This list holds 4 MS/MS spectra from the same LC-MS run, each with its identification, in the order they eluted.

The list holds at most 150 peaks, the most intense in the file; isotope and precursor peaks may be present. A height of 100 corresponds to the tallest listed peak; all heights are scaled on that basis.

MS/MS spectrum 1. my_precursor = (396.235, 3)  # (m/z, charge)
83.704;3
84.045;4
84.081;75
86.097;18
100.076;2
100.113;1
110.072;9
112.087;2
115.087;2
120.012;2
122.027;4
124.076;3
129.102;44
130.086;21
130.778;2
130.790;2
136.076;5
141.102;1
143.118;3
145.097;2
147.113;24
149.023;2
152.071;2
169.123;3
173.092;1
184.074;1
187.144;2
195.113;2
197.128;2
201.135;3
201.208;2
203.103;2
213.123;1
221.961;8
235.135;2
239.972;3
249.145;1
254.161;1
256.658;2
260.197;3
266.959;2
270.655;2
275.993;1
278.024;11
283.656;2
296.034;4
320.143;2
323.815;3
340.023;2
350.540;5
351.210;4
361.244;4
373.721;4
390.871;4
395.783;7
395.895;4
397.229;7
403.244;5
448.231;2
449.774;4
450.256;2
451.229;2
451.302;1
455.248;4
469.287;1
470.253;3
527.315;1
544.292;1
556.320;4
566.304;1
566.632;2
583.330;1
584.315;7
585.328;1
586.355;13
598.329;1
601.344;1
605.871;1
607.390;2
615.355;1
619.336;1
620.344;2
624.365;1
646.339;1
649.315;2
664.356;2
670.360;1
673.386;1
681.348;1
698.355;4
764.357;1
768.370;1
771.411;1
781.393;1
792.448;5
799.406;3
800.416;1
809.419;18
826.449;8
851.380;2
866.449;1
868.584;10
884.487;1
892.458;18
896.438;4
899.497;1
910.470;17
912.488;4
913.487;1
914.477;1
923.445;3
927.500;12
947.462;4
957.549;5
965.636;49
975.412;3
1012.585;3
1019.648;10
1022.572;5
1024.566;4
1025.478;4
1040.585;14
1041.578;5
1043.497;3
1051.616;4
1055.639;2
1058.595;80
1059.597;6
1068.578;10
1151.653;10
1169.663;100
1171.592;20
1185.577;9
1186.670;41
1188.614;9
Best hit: KTRQSPQTLK
Confidence in the match: 99%
Lower-ranked matches: none found
Fragment ions: y1 (147.11), y2 (260.20), y3 (361.24), y5 (586.36), y6 (673.39), y8 (957.55), y9 (1058.60), b5 (601.34), b7 (826.45), b8 (927.50), b9 (1040.59), y1-H2O (129.10), y1-NH3 (130.09), b2-NH3 (213.12), b4-NH3++ (249.15), b5-H2O (583.33), b5-NH3 (584.32), b7-NH3 (809.42), b8-NH3 (910.47), b8-H2O++ (455.25), b9-H2O (1022.57), a9 (1012.59), Q-NH3 immonium (84.05), K-NH3 immonium (84.08), L/I immonium (86.10), R-NH3 immonium (112.09), y9 iso1 (1059.60)

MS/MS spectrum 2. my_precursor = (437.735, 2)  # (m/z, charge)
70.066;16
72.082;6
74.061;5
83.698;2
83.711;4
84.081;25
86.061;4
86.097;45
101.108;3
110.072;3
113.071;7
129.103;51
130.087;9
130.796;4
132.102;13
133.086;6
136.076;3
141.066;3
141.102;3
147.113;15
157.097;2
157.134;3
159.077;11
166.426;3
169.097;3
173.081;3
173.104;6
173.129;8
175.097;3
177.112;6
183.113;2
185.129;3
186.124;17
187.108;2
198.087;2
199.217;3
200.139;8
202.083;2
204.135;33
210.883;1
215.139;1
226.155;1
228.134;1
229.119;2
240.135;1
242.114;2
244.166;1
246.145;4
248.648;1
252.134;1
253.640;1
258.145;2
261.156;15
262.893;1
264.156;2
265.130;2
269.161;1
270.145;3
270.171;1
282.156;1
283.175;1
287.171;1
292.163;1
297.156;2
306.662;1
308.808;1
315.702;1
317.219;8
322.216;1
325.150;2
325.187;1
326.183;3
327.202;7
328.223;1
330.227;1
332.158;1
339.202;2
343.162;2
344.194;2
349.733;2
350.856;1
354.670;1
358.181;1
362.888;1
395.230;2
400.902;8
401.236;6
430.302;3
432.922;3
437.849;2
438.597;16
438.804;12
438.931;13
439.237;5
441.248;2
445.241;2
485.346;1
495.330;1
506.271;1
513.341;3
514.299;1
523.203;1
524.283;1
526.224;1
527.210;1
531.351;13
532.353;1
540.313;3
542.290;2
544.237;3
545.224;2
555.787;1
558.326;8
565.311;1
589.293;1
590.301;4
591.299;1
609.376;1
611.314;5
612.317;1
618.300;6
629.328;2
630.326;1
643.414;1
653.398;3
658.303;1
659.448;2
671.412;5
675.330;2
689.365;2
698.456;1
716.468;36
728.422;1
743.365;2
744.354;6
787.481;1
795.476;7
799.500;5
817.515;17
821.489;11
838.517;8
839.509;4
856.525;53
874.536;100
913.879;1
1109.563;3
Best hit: KAPGSTSNL
Confidence in the match: 90%
Lower-ranked matches: none found
Fragment ions: y1 (132.10), y2 (246.15), y7 (675.33), b2 (200.14), b5 (441.25), b6 (542.29), b7 (629.33), b8 (743.37), y2-H2O (228.13), y2-NH3 (229.12), y7-NH3 (658.30), b2-NH3 (183.11), b4-NH3++ (169.10), b6-H2O (524.28), b7-H2O (611.31), a1 (101.11), a6 (514.30), P immonium (70.07), T immonium (74.06), K-NH3 immonium (84.08), L/I immonium (86.10), b7-H2O iso1 (612.32), b7 iso1 (630.33)
Probably mixed in: GTGKTLIGK, charge 2, m/z 437.77; its peaks: y1 (147.11), b2 (159.08), y2 (204.14), y3 (317.22), b4 (344.19), y4 (430.30), b5 (445.24), y5 (531.35), b6 (558.33), y6 (659.45), b7 (671.41), y7 (716.47), y8 (817.52)

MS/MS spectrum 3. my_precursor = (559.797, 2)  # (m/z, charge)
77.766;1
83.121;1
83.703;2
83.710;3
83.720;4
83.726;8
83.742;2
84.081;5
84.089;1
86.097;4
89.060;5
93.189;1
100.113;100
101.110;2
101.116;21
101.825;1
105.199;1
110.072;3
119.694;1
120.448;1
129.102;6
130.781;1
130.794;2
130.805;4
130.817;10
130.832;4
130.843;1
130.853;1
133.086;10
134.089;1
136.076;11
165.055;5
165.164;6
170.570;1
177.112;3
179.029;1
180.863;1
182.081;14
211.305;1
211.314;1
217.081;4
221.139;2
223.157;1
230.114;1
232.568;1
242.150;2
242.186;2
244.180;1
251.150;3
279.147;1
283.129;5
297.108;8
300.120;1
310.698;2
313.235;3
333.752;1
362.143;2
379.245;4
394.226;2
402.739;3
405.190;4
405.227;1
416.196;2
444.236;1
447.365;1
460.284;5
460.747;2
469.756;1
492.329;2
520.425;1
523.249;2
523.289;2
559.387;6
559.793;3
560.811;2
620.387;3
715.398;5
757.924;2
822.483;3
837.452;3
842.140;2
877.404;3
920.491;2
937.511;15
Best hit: KIHLQTTDY
Confidence in the match: 99%
Lower-ranked matches: none found
Fragment ions: y1 (182.08), y2 (297.11), y7 (877.40), b2 (242.19), b3 (379.25), b4 (492.33), b5 (620.39), b5++ (310.70), b7 (822.48), b8 (937.51), b7-H2O++ (402.74), b8-NH3 (920.49), b8-NH3++ (460.75), prec++ (559.79), K-NH3 immonium (84.08), L/I immonium (86.10), H immonium (110.07), Y immonium (136.08)

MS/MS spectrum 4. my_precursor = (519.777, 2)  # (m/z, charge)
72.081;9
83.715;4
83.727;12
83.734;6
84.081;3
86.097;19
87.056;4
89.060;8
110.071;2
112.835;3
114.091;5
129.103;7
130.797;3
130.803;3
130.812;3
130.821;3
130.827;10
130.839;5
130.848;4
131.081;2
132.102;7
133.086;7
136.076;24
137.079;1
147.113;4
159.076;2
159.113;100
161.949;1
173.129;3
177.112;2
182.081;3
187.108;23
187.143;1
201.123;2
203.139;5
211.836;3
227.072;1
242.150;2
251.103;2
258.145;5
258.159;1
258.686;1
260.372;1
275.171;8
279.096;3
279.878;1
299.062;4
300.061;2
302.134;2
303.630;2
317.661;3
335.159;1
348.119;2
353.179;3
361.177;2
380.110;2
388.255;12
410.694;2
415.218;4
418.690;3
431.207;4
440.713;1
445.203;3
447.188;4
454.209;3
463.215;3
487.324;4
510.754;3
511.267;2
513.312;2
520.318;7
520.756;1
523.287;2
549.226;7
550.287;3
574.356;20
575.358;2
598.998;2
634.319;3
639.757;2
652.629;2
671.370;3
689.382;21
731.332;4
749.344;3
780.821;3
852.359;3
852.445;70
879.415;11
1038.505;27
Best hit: SVYDSVLQK
Confidence in the match: 99%
Lower-ranked matches: none found
Fragment ions: y1 (147.11), y2 (275.17), y3 (388.26), y4 (487.32), y5 (574.36), y6 (689.38), y7 (852.45), b2 (187.11), y1-H2O (129.10), y2-NH3 (258.15), y6-H2O (671.37), b4-H2O (447.19), a2 (159.11), prec-NH3++ (511.27), internal LQ (242.15), internal YD-CO (251.10), internal YD (279.10), internal DSV (302.13), internal DSVL (415.22), V immonium (72.08), K-NH3 immonium (84.08), L/I immonium (86.10), Y immonium (136.08), Y immonium iso1 (137.08), y5 iso1 (575.36)

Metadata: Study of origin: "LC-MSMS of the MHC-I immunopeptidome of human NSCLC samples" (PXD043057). The sample material stems from Homo sapiens. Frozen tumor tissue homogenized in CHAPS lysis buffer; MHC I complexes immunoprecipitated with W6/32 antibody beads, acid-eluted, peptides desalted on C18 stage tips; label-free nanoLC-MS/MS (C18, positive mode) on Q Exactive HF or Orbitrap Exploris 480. Recorded for this sample: material: lung tumor tissue; clinical group: non-small cell lung carcinoma; extract: MHC class I immunoprecipitation (W6/32), eluted peptides. Measurement was carried out with no protease digestion.